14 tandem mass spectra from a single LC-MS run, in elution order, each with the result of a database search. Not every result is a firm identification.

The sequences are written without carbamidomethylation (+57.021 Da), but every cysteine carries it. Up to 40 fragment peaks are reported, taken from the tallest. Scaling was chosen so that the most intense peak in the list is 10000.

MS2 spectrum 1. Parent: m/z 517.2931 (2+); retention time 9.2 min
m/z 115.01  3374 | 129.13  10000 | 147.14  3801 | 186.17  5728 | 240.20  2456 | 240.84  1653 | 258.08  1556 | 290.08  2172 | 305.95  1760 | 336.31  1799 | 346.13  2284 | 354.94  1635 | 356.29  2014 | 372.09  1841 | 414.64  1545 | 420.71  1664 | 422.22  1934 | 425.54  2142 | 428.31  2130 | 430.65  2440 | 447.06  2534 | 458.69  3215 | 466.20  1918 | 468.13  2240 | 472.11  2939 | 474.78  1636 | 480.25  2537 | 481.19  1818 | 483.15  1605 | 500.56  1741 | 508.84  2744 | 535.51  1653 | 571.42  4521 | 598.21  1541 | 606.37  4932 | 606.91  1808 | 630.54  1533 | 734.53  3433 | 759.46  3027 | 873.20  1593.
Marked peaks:
ion	m/z
y1	147.14
y3	346.13
y5	606.37
y6	734.53
b2	115.01
b5	428.31
b8	759.46
y1-H2O	129.13
ID: GGGKKPYAQK (confidence 0.99)
Modifications: none
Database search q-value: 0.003
Taxon: Chlamydomonas reinhardtii
Neutral mass: 1032.572 Da

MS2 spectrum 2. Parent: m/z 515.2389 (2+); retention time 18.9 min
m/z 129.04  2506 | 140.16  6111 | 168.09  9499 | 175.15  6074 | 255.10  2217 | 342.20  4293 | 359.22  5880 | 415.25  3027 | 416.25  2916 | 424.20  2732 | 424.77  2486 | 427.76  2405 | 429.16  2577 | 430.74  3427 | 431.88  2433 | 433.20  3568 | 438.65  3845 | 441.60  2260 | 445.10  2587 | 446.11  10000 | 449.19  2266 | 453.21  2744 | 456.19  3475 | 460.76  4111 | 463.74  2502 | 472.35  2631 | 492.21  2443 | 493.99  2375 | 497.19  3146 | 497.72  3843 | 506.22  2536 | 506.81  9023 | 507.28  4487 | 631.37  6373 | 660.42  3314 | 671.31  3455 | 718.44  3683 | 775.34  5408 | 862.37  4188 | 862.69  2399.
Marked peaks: nothing assigned
ID: unassigned
Neutral mass: 1028.463 Da

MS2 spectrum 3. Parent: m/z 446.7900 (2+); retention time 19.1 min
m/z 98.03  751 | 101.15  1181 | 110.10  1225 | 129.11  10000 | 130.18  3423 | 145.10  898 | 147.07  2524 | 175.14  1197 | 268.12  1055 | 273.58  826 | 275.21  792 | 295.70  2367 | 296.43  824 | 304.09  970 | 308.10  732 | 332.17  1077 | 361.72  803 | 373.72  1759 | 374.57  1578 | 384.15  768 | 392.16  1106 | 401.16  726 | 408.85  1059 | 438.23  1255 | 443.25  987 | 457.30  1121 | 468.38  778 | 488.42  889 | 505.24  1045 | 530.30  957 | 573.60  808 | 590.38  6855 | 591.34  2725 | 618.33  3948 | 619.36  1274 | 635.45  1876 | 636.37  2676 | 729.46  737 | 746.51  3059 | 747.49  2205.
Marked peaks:
ion	m/z
y1	147.07
y2	275.21
y3	332.17
y4	488.42
b5	618.33
b6	746.51
y1-H2O	129.11
b6-NH3	729.46
a1	101.15
b5 iso1	619.36
ID: KIYRGKK (confidence 0.60)
Neutral mass: 891.565 Da

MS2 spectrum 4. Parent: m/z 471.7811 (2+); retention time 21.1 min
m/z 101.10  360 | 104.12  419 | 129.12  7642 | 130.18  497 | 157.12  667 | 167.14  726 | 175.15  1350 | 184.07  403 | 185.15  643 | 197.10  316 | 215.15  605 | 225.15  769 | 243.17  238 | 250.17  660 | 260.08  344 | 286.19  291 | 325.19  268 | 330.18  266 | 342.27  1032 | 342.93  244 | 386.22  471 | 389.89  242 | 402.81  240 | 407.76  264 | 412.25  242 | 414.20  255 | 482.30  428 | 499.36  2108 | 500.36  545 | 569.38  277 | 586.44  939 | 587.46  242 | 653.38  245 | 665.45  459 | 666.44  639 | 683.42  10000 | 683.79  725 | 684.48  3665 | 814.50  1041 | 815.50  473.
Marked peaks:
ion	m/z
y1	175.15
y4	499.36
y4++	250.17
y5	586.44
y6	683.42
y6++	342.27
y7	814.50
y7++	407.76
b2	260.08
y1-H2O	157.12
y2-NH3	286.19
y4-NH3	482.30
y5-NH3	569.38
y6-H2O	665.45
y6-NH3	666.44
b2-NH3	243.17
a1	101.10
imm. M	104.12
y4 iso1	500.36
y5 iso1	587.46
y7 iso1	815.50
ID: KMPSPVKR (confidence 0.95)
Modifications: none
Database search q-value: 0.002
Taxon: Chlamydomonas reinhardtii
Neutral mass: 941.548 Da

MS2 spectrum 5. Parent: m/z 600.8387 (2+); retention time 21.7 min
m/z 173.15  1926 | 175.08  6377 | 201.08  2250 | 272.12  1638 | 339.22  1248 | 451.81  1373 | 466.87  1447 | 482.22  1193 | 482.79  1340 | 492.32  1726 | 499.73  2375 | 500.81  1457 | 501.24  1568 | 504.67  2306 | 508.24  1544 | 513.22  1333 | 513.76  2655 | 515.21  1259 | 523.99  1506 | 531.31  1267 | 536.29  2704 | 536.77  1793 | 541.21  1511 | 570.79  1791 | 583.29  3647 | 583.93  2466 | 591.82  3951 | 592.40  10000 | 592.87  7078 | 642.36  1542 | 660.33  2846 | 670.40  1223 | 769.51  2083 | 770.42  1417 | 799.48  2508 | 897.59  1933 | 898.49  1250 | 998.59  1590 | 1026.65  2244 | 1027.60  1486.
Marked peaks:
ion	m/z
y1	175.08
y4	531.31
y5	660.33
y9++	536.29
b2	201.08
b3	272.12
b5	541.21
b6	670.40
b7	769.51
b8	897.59
b9	1026.65
b9++	513.76
y6-NH3	799.48
a2	173.15
a9	998.59
y5-H2O or a6	642.36
parent-H2O++	591.82
b8 iso1	898.49
b9 iso1	1027.60
ID: EAAIREVKER (confidence 0.95)
Modifications: none
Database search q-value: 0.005
Taxon: Chlamydomonas reinhardtii
Neutral mass: 1199.663 Da

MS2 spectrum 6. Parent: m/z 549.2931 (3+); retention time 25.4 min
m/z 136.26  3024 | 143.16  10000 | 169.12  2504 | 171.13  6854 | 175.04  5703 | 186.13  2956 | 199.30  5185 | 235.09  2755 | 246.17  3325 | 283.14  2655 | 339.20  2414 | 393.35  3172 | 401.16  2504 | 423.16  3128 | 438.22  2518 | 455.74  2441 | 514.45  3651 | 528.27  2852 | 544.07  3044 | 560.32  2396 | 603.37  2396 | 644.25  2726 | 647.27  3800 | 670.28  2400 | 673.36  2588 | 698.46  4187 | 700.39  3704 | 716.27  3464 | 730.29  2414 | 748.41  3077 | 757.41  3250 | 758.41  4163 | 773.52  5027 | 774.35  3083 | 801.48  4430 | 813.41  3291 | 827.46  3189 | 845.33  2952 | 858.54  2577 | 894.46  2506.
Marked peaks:
ion	m/z
y1	175.04
y2	246.17
y5	560.32
y6	647.27
y7	748.41
y8	845.33
y8++	423.16
b2	171.13
b6	700.39
b7	801.48
b7++	401.16
b10++	544.07
y7-H2O	730.29
a2	143.16
imm. Y	136.26
ID: AVIRPYTPTSANEAR (confidence 0.98)
Modifications: none
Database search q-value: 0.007
Taxon: Chlamydomonas reinhardtii
Neutral mass: 1644.857 Da

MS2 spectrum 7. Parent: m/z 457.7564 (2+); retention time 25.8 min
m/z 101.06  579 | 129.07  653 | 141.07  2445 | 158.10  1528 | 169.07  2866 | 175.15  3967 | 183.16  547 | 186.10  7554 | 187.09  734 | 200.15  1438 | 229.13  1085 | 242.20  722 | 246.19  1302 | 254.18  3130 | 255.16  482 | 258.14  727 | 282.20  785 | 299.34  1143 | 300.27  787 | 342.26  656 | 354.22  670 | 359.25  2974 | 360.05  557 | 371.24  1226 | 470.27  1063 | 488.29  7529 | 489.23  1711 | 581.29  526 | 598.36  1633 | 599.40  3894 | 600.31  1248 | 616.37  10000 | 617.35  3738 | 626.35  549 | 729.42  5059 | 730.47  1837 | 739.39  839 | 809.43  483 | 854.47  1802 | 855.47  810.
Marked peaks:
ion	m/z
y1	175.15
y2	246.19
y3	359.25
y4	488.29
y5	616.37
y6	729.42
b2	186.10
b3	299.34
y2-NH3	229.13
y3-NH3	342.26
y4-H2O	470.27
y5-H2O	598.36
b2-NH3	169.07
b3-NH3	282.20
a2 or y1-NH3	158.10
y4 iso1	489.23
y5 iso1	617.35
y6 iso1	730.47
ID: ANIQELAR (confidence 0.99)
Modifications: none
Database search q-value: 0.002
Taxon: Chlamydomonas reinhardtii
Neutral mass: 913.498 Da

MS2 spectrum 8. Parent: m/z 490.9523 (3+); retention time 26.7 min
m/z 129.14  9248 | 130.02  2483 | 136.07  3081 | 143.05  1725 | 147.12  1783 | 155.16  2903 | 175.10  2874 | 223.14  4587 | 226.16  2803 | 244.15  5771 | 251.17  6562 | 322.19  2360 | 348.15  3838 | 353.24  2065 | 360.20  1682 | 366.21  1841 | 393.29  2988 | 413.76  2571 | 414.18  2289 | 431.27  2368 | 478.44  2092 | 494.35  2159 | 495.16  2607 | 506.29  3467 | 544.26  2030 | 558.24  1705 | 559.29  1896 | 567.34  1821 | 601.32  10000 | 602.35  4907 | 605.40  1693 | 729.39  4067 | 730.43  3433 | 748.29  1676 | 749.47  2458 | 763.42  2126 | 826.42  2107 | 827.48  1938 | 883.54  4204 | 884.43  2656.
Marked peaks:
ion	m/z
y1	147.12
y2	244.15
y4	494.35
y7	749.47
b2	251.17
b3	366.21
b4	495.16
b10++	558.24
y1-H2O	129.14
y2-H2O	226.16
b3-H2O	348.15
a2	223.14
b11-H2O++ or b5-H2O	605.40
ID: HLDEKVAALHLPK (confidence 0.99)
Modifications: none
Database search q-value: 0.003
Taxon: Chlamydomonas reinhardtii
Neutral mass: 1469.835 Da

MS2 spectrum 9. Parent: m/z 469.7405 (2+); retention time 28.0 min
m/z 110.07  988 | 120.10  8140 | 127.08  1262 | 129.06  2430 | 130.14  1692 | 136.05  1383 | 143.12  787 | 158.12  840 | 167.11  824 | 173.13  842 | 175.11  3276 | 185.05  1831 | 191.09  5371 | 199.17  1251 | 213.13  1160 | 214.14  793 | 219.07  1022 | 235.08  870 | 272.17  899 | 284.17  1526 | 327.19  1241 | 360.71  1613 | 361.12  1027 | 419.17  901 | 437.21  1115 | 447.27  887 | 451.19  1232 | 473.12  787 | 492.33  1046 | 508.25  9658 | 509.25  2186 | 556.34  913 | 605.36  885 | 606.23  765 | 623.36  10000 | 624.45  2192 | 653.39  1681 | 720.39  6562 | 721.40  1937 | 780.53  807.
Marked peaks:
ion	m/z
y1	175.11
y3	437.21
y4	508.25
y5	623.36
y6	720.39
y6++	360.71
b2	219.07
y1-NH3	158.12
y3-H2O	419.17
a2	191.09
imm. F	120.10
imm. Y	136.05
y4 iso1	509.25
y5 iso1	624.45
y6 iso1	721.40
ID: AFPDAYVR (confidence 0.90)
Modifications: none
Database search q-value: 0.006
Neutral mass: 937.466 Da

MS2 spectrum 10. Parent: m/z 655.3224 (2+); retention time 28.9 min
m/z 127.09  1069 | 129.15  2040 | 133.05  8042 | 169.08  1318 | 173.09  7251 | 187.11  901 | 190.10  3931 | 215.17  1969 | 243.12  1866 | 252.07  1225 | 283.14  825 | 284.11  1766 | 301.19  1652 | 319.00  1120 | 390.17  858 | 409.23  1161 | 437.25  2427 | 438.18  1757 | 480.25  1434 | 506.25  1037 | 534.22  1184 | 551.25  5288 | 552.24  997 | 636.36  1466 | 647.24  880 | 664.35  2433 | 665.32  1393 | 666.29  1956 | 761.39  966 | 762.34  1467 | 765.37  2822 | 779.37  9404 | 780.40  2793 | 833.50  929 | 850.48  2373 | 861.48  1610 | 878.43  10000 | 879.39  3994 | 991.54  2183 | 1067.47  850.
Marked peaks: nothing assigned
ID: no confident match
Neutral mass: 1308.630 Da

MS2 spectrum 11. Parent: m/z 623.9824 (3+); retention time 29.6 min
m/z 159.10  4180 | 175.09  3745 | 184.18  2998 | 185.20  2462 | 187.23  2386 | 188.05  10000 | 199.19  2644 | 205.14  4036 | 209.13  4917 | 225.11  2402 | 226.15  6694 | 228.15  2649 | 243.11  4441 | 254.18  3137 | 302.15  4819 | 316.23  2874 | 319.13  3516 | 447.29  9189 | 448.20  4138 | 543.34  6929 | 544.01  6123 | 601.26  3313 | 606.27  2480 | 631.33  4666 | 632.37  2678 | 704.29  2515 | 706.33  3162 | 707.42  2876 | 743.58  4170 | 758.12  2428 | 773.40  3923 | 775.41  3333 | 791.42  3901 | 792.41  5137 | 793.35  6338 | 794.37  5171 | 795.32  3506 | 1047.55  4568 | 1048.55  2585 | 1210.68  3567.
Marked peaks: nothing assigned
ID: no peptide assigned
Neutral mass: 1868.925 Da

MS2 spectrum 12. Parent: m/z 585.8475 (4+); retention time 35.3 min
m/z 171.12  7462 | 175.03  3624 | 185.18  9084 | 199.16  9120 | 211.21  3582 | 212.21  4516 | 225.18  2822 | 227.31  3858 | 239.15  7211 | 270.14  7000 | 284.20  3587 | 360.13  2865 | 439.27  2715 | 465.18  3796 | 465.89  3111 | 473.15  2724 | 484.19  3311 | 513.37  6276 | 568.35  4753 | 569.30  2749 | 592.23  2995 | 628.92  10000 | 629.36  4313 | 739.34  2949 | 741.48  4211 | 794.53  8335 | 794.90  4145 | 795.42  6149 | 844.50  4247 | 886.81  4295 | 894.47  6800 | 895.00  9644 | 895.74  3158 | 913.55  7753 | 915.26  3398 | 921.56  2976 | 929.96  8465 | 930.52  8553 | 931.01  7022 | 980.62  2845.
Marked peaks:
ion	m/z
y1	175.03
y4	513.37
y6	741.48
y10++	628.92
y13++	794.53
y15++	895.00
y16++	930.52
b2	171.12
b3	270.14
b12++	592.23
ID: VAVIVATVTDDVRLFEVPKLR (confidence 0.90)
Modifications: none
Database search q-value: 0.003
Taxon: Chlamydomonas reinhardtii
Neutral mass: 2339.361 Da

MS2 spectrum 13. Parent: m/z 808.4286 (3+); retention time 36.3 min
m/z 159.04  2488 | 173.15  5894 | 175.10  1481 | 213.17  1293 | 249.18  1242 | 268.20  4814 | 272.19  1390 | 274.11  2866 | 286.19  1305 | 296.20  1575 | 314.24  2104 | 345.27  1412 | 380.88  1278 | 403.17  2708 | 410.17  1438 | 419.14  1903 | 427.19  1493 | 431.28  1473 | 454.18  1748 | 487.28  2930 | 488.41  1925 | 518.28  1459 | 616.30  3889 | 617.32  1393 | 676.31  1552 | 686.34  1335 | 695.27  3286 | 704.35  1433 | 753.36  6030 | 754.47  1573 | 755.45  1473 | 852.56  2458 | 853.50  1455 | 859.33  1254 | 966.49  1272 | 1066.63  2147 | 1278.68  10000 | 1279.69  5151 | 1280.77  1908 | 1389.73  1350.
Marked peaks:
ion	m/z
y1	175.10
y5	487.28
y6	616.30
y7	753.36
y8	852.56
y10	1066.63
y12	1278.68
y13++	704.35
y3-NH3	286.19
y13-NH3	1389.73
a2	173.15
y12+++ or y8++	427.19
imm. W	159.04
y6 iso1	617.32
y7 iso1	754.47
y12 iso1	1279.69
ID: TVPGLYSWLQPDTIVHEAIGAR (confidence 0.90)
Modifications: none
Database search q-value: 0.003
Taxon: Chlamydomonas reinhardtii
Neutral mass: 2422.264 Da

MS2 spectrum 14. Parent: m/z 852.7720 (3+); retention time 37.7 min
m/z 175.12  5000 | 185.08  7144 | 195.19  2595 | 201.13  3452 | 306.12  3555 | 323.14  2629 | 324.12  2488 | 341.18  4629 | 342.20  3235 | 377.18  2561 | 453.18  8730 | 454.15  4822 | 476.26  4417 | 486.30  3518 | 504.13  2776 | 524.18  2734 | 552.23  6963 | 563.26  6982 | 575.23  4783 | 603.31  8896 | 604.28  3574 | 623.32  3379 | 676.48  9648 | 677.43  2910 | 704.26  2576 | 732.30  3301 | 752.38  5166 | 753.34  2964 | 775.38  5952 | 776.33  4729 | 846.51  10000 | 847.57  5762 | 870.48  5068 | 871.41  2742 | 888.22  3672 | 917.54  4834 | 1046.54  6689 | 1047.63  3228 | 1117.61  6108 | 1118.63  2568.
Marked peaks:
ion	m/z
y1	175.12
y2	306.12
y3	377.18
y4	476.26
y5	563.26
y6	676.48
y7	775.38
y8	846.51
y9	917.54
y10	1046.54
y10++	524.18
y11	1117.61
b2	185.08
y6 iso1	677.43
y8 iso1	847.57
y10 iso1	1047.63
y11 iso1	1118.63
ID: ALTPGGEYVPPEEVAEAAVLSVAMR (confidence 0.99)
Modifications: none
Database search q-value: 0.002
Taxon: Chlamydomonas reinhardtii
Neutral mass: 2555.294 Da

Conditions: Taxon: Chlamydomonas reinhardtii. Sample details: material: cells; genotype: expressing Venus-3xFLAG-tagged chloroplast protein; treatment: anti-FLAG affinity purification; medium: TP medium, air bubbling, 150 umol photons m-2 s-1 light; extract: FLAG pull-down eluate, in-gel tryptic digest. Protease for the digest: trypsin. For these measurements the instrument was Orbitrap Fusion Lumos. Fragments were measured at unit resolution, so match them within 0.5 m/z.